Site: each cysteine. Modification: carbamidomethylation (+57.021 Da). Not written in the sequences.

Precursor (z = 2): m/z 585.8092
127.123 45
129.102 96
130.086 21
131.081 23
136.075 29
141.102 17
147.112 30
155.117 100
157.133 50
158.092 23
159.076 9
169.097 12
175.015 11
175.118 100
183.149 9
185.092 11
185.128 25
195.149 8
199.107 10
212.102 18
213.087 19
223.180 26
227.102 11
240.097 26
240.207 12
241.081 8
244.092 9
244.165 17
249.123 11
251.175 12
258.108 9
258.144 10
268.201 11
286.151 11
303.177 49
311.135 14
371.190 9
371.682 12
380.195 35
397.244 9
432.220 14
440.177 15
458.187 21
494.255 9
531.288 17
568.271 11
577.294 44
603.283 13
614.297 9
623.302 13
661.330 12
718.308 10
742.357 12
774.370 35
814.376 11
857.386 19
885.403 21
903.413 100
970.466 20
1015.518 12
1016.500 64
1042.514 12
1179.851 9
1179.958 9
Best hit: (+26.02)-KLENEVEQR (confidence 0.90)
Mods: an acetaldehyde adduct on the N-terminus; Calculated mass: 1169.6041 Da; Precursor error: -0.2 ppm; Intensity explained: 50%; Cleavages seen: 7 of 8; Protein match: Nucleoprotein TPR (TPR, P12270); Organism: Homo sapiens; Neutral mass: 1169.604 Da; Stretches of unproven order: N4-E5
Fragment ions:
  175.118 y1
  155.117 b1
  903.413 y7
  1016.500 y8
  303.177 y2
  127.123 a1
  577.294 parent-17^2
  774.370 y6
  240.097 internal-EQ-18
  158.092 y1-17
  885.403 y7-18
  531.288 y4
  432.220 y3
  623.302 b5-17
  251.175 b2-17
  240.207 a2
  286.151 y2-17
  268.201 b2
  494.255 b4-17
  258.108 internal-EQ
  244.092 internal-EN
  397.244 b3

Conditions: Organism(s): Homo sapiens. Sample details: strain: OCI-AML5; material: cells. Digestion enzyme: trypsin. Spectra from Q Exactive HF, fragmentation method HCD.